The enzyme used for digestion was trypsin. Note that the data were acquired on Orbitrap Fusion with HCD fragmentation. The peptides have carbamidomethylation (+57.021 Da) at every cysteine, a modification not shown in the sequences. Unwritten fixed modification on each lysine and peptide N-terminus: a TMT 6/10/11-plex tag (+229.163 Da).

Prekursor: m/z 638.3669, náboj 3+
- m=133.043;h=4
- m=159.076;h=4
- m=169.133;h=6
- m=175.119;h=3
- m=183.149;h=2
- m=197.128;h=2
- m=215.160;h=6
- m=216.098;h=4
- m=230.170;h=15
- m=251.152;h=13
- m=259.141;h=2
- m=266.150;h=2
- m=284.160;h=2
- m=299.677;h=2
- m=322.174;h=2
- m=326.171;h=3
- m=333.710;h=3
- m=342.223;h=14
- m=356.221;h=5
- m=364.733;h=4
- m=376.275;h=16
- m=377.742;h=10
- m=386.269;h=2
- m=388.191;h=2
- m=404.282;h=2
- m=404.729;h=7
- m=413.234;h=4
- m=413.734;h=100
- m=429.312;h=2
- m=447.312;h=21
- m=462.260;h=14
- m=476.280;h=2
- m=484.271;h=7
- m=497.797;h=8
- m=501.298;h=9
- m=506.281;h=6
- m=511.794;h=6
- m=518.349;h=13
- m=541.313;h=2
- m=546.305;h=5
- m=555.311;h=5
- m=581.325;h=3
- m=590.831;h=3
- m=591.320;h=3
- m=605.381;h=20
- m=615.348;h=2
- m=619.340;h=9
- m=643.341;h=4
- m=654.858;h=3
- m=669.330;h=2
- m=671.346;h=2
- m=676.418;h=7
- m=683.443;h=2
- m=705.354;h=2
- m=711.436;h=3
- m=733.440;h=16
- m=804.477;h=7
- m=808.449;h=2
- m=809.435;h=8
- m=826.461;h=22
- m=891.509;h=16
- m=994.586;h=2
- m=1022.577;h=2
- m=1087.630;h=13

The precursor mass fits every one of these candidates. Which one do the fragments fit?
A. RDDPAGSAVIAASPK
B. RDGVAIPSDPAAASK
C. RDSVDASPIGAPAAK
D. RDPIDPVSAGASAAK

Choice D (RDPIDPVSAGASAAK).

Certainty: 0.99
Fragment ions:
| m/z | ion |
|---|---|
| 159.076 | int SA |
| 169.133 | int PV-CO |
| 197.128 | int PV |
| 216.098 | int SAG |
| 230.170 | tag ion |
| 251.152 | b2^2 |
| 266.150 | int PVS-H2O |
| 284.160 | int PVS |
| 299.677 | b3^2 |
| 326.171 | int DPI |
| 356.221 | b4^2 |
| 376.275 | y1 |
| 386.269 | b1 |
| 404.729 | b5-H2O^2 |
| 413.734 | b5^2 |
| 447.312 | y2 |
| 462.260 | b6^2 |
| 484.271 | b2-NH3 |
| 501.298 | b2 |
| 511.794 | b7^2 |
| 518.349 | y3 |
| 546.305 | b8-H2O^2 |
| 555.311 | b8^2 |
| 581.325 | b3-NH3 |
| 590.831 | b9^2 |
| 605.381 | y4 |
| 619.340 | b10^2 |
| 654.858 | b11^2 |
| 676.418 | y5 |
| 683.443 | a4 |
| 711.436 | b4 |
| 733.440 | y6 |
| 804.477 | y7 |
| 808.449 | b5-H2O |
| 809.435 | b5-NH3 |
| 826.461 | b5 |
| 891.509 | y8 |
| 994.586 | a7 |
| 1022.577 | b7 |
| 1087.630 | y10 |